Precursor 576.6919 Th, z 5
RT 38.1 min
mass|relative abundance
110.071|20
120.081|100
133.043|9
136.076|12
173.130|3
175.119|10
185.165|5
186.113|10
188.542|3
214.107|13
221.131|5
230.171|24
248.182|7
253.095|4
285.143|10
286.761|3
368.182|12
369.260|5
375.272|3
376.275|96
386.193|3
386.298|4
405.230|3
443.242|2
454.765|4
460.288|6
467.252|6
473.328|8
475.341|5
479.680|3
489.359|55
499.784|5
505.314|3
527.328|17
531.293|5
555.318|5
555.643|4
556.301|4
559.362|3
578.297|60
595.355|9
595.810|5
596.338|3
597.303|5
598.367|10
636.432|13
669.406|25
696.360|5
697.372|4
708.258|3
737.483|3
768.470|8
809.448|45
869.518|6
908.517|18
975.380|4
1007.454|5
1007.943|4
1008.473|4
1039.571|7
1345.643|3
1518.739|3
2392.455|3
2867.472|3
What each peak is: imm H = 110.071; imm F = 120.081; imm C(cam) = 133.043; a2 = 185.165; whole tag = 230.171; internal HD = 253.095; b3 = 369.260; y1 = 376.275; b7^2+ = 405.230; b8^2+ = 454.765; y2 = 489.359; b5 = 595.355; y3 = 636.432; y4 = 737.483; b7 = 809.448; b8 = 908.517; b17^2+ = 1007.454; b9 = 1039.571; b13 = 1518.739
Sequence: LVRPEVDVMC(cam)TAFHDNEETFLK(tmt)
How sure: 99%
Modified residues: carbamidomethylation on C10 and a TMT 6/10/11-plex tag on K22; Elemental formula: C124[13C]4H200N31[15N]O39S2; Calculated mass: 2878.4196 Da; Explained intensity: 57%

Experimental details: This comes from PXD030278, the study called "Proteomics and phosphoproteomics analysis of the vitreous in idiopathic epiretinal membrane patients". The sample was sourced from Homo sapiens. Sample details: material: vitreous humor. The protease used was trypsin. Recorded with HCD fragmentation (instrument: Orbitrap Exploris 480).